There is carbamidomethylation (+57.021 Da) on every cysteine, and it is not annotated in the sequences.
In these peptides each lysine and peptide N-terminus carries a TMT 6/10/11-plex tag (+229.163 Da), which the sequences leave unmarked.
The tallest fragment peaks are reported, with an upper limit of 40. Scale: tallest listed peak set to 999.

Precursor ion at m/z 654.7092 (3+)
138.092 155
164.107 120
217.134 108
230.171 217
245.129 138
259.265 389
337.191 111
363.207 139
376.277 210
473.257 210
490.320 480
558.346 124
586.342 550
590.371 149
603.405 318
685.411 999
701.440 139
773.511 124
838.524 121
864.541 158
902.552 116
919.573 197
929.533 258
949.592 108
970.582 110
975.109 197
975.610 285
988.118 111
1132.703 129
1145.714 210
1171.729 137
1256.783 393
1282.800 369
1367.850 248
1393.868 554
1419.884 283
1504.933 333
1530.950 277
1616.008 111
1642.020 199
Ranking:
  DQLVPFMEGLLNK | 99%
Modified residues: only the fixed ones
Elemental formula: C84[13C]8H150N18[15N]2O24S
Share of listed intensity explained: 38%
Backbone bonds with an ion: 9 of 12
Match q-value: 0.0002
Ion assignments:
| m/z | ion |
|---|---|
| 230.171 | tag ion |
| 376.277 | y(1) |
| 473.257 | b(2) |
| 490.320 | y(2) |
| 558.346 | a(3) |
| 586.342 | b(3) |
| 603.405 | y(3) |
| 685.411 | b(4) |
| 773.511 | y(5) |
| 902.552 | y(6) |
| 929.533 | b(6) |

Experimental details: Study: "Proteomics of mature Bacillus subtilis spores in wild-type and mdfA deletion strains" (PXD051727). This one is from Bacillus subtilis PY79. The sample: strain: PY79; material: mature spores; extract: high pH reversed-phase peptide fraction; fraction: 7. Protease for the digest: trypsin. For these measurements the instrument was Orbitrap Fusion.